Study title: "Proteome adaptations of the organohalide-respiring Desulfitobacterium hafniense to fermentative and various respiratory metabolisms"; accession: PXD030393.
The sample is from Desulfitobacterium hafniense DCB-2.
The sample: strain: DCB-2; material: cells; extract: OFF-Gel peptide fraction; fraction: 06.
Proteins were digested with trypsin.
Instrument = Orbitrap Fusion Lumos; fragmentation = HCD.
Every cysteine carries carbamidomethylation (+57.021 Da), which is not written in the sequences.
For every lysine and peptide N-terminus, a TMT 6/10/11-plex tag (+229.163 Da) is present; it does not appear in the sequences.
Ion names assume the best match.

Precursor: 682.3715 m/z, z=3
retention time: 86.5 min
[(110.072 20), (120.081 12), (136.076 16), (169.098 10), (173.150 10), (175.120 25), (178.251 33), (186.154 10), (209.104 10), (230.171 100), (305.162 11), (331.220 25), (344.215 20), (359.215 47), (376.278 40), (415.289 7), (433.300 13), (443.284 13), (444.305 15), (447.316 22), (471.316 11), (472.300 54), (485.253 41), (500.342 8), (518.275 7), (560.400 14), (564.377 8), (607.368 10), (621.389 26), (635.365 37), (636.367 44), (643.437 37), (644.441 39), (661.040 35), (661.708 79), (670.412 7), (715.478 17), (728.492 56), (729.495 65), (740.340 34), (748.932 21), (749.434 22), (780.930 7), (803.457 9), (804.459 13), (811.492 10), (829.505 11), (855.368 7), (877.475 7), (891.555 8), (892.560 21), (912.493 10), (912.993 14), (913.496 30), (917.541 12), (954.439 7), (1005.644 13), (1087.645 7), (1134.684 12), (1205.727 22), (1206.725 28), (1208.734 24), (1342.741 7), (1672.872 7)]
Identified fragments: 175.12 is y(1), 485.25 is y(3), 344.22 is b(1), 443.28 is b(2), 670.41 is b(4), 621.39 is b(7)++, 780.93 is b(10)++, 305.16 is y(2)-NH3, 740.34 is y(6)-CH4SO, 855.37 is y(7)-CH4SO, 954.44 is y(8)-CH4SO, 415.29 is a(2), 661.04 is parent-CH4SO+++, 120.08 is F immonium, 136.08 is Y immonium, 230.17 is tag ion
Call: NVLNKVDGM(ox)DYFR
Match probability: 0.90
Also possible: none
Mods: oxidation on M9; Precursor error: +5.3 ppm; Protein match: Glycolate oxidase iron-sulfur subunit (Dhaf_4384, B8FVI7); Species: Desulfitobacterium hafniense; Observed mass: 2044.093 Da
Probable second peptide in the scan: ELYPAIAK (2+), giving 376.28 is y(1), 447.32 is y(2), 472.30 is b(2), 560.40 is y(3), 635.37 is b(3), 728.49 is y(5), 803.46 is b(5), 891.56 is y(6)